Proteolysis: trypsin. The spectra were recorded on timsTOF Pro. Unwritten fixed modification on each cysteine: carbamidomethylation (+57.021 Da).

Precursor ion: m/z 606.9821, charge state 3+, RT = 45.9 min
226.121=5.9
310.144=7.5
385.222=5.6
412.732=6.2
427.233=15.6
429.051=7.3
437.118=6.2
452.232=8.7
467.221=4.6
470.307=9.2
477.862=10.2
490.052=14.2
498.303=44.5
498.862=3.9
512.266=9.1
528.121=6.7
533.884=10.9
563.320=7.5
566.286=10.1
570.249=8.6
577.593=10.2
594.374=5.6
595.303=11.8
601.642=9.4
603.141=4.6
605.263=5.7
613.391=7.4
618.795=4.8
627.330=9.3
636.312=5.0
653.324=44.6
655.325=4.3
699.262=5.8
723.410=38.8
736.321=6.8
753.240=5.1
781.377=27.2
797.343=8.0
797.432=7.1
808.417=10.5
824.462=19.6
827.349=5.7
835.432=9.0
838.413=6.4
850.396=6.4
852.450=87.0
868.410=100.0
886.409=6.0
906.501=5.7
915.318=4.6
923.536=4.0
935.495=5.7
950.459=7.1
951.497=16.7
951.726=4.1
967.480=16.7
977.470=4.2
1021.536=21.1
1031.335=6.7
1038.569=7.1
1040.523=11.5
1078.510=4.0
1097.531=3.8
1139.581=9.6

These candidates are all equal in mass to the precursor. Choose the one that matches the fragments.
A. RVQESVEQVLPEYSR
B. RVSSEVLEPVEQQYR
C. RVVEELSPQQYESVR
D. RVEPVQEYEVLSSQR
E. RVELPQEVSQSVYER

E (RVELPQEVSQSVYER).

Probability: 99%
Peak labels:
385.22	b(3)
467.22	y(3)
470.31	a(4)
498.30	b(4)
566.29	y(4)
627.33	b(11) 2+
653.32	y(5)
723.41	b(6)
781.38	y(6)
824.46	a(7)
835.43	b(7)-NH3
850.40	y(7)-H2O
852.45	b(7)
868.41	y(7)
950.46	y(8)-NH3
967.48	y(8)
1021.54	b(9)-NH3
1038.57	b(9)
1078.51	y(9)-H2O